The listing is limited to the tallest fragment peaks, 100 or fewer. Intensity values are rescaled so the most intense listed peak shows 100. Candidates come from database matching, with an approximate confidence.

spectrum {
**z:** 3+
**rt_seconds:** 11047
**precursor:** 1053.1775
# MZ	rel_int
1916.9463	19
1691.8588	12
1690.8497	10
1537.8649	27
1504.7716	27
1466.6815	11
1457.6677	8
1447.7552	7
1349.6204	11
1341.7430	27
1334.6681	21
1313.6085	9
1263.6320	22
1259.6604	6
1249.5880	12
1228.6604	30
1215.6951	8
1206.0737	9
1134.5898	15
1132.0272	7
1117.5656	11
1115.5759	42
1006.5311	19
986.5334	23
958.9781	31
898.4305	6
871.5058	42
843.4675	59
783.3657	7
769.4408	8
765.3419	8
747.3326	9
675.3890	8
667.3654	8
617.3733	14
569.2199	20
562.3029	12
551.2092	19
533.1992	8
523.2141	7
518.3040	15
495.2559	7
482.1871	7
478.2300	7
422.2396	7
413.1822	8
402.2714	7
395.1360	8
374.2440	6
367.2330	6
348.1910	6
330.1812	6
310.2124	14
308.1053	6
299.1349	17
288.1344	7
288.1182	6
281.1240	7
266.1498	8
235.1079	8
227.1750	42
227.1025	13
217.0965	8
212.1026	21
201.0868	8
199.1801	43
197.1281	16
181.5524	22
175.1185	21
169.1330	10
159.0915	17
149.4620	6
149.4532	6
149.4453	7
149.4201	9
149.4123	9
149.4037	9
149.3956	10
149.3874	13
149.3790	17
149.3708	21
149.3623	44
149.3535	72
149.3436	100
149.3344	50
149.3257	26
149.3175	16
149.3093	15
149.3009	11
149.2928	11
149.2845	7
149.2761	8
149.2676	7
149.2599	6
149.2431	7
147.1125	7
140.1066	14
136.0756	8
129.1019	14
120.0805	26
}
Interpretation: LLFSAESFC(cam)WPEWGLAEQYPEVGTGKR (confidence 99%)
Mass error: +2.9 ppm
Intensity explained: 32%
Cleavages seen: 16 of 26
Species: Homo sapiens
Measured neutral mass: 3156.511 Da
Residues whose order the peaks leave open: S4-A5, E6-F8, C9-W10, P11-E12, P20-E21, G23-K26
Assigned peaks: [(843.4675, "y8"), (199.1801, "a2"), (227.1750, "b2"), (958.9781, "y17^2+"), (1504.7716, "y14"), (120.0805, "Imm-F"), (1263.6320, "y11"), (175.1185, "y1"), (1334.6681, "y12"), (1916.9463, "y17"), (1006.5311, "y9"), (159.0915, "Imm-W"), (1134.5898, "y10"), (518.3040, "y5"), (617.3733, "y6"), (1691.8588, "y15 M+1"), (1117.5656, "y10-NH3"), (1690.8497, "y15"), (1313.6085, "y22^2+"), (395.1360, "int SFC(cam)"), (1457.6677, "y25-NH3^2+"), (136.0756, "Imm-Y"), (413.1822, "int WPE"), (1447.7552, "y13"), (495.2559, "y9-NH3^2+"), (1132.0272, "y19^2+"), (422.2396, "y8^2+"), (288.1182, "int SAE"), (330.1812, "int LFS-H2O"), (374.2440, "b3"), (348.1910, "int LFS")]

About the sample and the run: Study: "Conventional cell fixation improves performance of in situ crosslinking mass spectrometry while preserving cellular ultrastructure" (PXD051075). Species listed for the study: Escherichia coli and Homo sapiens. The sample: strain: A549; material: cells; treatment: 4% formaldehyde fixation; dose: 1 mM labeling reagent; time: 30 min labeling; medium: Ham's F-12K with 10% FBS. Proteolytic enzyme: trypsin. The spectra come from Orbitrap Eclipse, and fragmentation was by HCD.